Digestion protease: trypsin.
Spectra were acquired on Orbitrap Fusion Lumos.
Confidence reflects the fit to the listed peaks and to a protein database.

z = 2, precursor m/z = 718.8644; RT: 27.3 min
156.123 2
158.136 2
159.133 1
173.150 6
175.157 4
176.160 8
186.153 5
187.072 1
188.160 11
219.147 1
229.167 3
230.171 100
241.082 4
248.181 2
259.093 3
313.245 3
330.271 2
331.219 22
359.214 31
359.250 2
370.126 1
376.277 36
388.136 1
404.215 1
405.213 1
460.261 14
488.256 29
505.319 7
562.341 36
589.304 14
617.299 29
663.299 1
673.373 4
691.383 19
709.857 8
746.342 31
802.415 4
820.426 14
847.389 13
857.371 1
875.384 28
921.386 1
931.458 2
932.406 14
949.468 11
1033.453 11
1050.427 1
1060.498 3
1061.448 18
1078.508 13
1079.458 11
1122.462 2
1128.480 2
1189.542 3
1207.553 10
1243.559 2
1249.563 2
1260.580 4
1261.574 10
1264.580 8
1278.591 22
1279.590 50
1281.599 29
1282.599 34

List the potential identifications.
[+229.1629]-EEEEEGEK[+229.1629] (confidence 99%)

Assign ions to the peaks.
int EG = 187.072 | cleaved tag = 230.171 | int EE-H2O = 241.082 | int EE = 259.093 | a1 = 331.219 | b1 = 359.214 | y1-NH3 = 359.250 | int EEE-H2O = 370.126 | y1 = 376.277 | int EEE = 388.136 | a2 = 460.261 | b2 = 488.256 | y2 = 505.319 | y3 = 562.341 | a3 = 589.304 | b3 = 617.299 | y4-H2O = 673.373 | y4 = 691.383 | precursor-H2O++ = 709.857 | b4 = 746.342 | y5-H2O = 802.415 | y5 = 820.426 | a5 = 847.389 | b5-H2O = 857.371 | b5 = 875.384 | y6-H2O = 931.458 | b6 = 932.406 | y6 = 949.468 | a7 = 1033.453 | y7-H2O = 1060.498 | b7 = 1061.448 | y7 = 1078.508

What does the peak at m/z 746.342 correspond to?
Peak at m/z 746.342, assigned b4: the first 4 residues (EEEE), charge 1+.

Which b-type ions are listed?
b1, b2, b3, b4, b5, b6 and b7.

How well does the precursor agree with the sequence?
Error +4.1 ppm vs. calculated m/z 718.8615.